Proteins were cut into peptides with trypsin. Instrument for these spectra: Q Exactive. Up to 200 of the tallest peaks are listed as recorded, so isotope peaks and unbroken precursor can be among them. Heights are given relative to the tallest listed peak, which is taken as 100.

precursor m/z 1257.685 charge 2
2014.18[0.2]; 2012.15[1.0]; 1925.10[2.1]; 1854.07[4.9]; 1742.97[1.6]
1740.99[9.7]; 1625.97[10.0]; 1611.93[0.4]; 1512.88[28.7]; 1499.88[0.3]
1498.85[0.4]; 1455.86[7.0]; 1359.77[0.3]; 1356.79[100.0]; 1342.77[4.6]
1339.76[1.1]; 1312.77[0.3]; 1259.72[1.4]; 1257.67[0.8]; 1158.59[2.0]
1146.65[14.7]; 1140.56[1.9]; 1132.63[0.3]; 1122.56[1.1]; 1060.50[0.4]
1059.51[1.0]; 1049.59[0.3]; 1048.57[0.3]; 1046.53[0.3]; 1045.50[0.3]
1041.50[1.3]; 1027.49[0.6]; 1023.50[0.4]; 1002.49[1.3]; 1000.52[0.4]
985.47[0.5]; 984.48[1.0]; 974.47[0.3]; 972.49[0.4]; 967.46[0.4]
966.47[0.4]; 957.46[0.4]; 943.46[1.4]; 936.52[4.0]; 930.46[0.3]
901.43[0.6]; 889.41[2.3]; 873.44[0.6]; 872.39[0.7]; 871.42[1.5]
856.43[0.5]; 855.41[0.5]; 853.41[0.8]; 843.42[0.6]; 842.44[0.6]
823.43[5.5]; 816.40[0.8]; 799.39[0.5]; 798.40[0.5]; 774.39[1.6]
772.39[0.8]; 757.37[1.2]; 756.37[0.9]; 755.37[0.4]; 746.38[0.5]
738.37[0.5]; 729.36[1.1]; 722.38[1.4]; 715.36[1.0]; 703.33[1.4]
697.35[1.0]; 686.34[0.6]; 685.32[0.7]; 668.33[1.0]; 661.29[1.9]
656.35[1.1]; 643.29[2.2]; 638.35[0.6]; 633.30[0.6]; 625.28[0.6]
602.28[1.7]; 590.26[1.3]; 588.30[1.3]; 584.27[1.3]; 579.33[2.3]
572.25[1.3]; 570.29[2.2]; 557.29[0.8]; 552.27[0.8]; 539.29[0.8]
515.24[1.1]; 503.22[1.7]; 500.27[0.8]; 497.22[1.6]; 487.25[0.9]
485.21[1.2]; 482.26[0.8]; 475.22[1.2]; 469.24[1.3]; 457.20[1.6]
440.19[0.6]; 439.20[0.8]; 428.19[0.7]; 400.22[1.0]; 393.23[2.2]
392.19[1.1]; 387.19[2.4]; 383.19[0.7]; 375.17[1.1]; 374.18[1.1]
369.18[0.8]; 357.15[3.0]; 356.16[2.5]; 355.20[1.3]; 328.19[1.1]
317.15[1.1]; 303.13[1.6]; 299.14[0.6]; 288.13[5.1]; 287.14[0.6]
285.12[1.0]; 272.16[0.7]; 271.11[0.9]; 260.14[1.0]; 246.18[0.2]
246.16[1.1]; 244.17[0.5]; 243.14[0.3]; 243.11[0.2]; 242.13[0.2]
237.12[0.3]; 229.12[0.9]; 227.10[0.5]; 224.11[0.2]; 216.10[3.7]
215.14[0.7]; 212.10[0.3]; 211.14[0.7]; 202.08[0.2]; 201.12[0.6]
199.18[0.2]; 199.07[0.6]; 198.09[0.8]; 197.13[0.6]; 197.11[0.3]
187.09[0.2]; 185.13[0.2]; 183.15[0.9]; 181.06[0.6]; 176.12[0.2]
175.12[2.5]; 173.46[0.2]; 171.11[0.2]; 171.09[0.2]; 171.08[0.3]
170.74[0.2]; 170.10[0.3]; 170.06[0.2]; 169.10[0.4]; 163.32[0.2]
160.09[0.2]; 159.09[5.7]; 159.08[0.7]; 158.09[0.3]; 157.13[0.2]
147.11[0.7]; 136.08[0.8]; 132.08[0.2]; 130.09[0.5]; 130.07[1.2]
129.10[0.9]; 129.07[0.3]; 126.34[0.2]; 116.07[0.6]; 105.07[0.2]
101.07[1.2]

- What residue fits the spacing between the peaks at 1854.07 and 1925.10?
  Between the peaks lies a gap of 71.03, matching alanine (A), for which the residue mass is 71.04.

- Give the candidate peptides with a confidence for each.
  WTSQSALDLGVPLPIITE(+14.02)SVFAR (90%)

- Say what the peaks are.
  * 175.12 = y1
* 246.16 = y2
* 393.23 = y3
* 579.33 = y5
* 722.38 = y6
* 823.43 = y7
* 936.52 = y8
* 1146.65 = y10
* 1356.79 = y12
* 1455.86 = y13
* 1512.88 = y14
* 1625.97 = y15
* 1740.99 = y16
* 1854.07 = y17
* 1925.10 = y18
* 2012.15 = y19
* 288.13 = b2
* 375.17 = b3
* 503.22 = b4
* 590.26 = b5
* 661.29 = b6
* 774.39 = b7
* 889.41 = b8
* 1002.49 = b9
* 1059.51 = b10
* 1158.59 = b11
* 158.09 = y1-NH3
* 1339.76 = y12-NH3
* 357.15 = b3-H2O
* 485.21 = b4-H2O
* 572.25 = b5-H2O
* 643.29 = b6-H2O
* 756.37 = b7-H2O
* 984.48 = b9-H2O
* 985.47 = b9-NH3
* 1041.50 = b10-H2O
* 1140.56 = b11-H2O
* 260.14 = a2
* 633.30 = a6
* 157.13 = AL-CO internal
* 159.08 = SA internal
* 171.11 = LG internal
* 183.15 = PL-CO internal
* 185.13 = AL internal
* 197.13 = VP internal
* 198.09 = SQ-H2O internal
* 201.12 = LD-CO internal
* 211.14 = PL internal
* 215.14 = IT internal
* 216.10 = SQ internal
* 229.12 = LD internal
* 272.16 = SAL internal
* 285.12 = SQS-H2O internal
* 287.14 = QSA internal
* 299.14 = TSQ-H2O internal
* 303.13 = SQS internal
* 317.15 = TSQ internal
* 387.19 = SALD internal
* 400.22 = QSAL internal
* 101.07 = Q immonium
* 159.09 = W immonium
* 160.09 = W immonium iso1
* 176.12 = y1 iso1